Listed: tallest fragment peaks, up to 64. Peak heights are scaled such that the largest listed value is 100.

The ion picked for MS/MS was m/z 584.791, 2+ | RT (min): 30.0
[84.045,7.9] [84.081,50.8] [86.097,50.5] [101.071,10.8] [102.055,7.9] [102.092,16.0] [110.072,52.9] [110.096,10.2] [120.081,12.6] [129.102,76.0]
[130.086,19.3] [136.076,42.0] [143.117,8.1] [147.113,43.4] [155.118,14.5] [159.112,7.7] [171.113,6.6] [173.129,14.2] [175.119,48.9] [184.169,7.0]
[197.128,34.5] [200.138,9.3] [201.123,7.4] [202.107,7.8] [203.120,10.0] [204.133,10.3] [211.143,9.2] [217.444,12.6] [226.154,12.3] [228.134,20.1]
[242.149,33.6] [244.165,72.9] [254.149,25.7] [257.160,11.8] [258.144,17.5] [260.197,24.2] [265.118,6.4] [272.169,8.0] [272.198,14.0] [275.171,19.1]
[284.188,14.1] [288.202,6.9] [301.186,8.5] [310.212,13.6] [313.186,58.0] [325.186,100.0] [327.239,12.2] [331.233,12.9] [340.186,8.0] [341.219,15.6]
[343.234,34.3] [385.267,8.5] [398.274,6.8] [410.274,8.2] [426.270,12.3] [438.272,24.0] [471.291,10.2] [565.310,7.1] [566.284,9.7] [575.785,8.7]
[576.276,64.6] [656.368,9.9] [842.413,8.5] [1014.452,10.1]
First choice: unknown
Observed mass: 1167.567 Da

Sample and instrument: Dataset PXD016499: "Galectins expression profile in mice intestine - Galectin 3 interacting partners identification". The sample analysed here came from Mus musculus. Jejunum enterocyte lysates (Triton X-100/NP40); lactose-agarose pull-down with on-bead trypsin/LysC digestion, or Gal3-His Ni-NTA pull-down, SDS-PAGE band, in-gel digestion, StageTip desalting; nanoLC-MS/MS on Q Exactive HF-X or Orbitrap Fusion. Peptides were produced with trypsin as the protease. Fragmentation technique: HCD.